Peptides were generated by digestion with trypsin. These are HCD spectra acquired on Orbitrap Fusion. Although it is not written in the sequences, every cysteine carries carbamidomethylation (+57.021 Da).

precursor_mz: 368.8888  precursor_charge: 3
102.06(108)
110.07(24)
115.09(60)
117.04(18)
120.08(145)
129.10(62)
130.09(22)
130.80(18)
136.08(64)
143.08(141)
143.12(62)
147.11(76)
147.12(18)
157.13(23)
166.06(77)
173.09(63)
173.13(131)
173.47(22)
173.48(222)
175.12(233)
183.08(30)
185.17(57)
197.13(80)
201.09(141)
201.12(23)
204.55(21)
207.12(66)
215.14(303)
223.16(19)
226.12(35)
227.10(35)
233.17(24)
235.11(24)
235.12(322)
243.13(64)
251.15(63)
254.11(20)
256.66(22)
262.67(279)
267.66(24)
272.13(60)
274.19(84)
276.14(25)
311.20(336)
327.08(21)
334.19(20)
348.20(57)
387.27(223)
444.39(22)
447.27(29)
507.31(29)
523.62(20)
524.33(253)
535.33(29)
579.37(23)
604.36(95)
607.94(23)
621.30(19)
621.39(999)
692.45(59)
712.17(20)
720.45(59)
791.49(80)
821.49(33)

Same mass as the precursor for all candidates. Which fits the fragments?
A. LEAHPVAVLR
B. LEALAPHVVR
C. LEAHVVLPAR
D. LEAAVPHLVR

D
b and y ions that find a matching peak: 5 for A, 4 for B, 4 for C and 10 for D.

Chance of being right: 99%
Ion assignments: 621.39 is y5, 311.20 is y5^2, 235.12 is PH internal, 215.14 is a2, 262.67 is y4^2, 524.33 is y4, 175.12 is y1, 387.27 is y3, 201.09 is EA internal, 143.08 is AA internal, 102.06 is imm. E, 604.36 is y5-NH3, 274.19 is y2, 197.13 is VP internal, 791.49 is y7, 207.12 is PH-CO internal, 243.13 is b2, 251.15 is HL internal, 173.09 is EA-CO internal, 115.09 is AA-CO internal, 272.13 is EAA internal, 720.45 is y6, 348.20 is PHL internal, 183.08 is EA-H2O internal, 447.27 is VPHL internal, 507.31 is y4-NH3, 110.07 is imm. H, 254.11 is EAA-H2O internal, 334.19 is VPH internal, 223.16 is HL-CO internal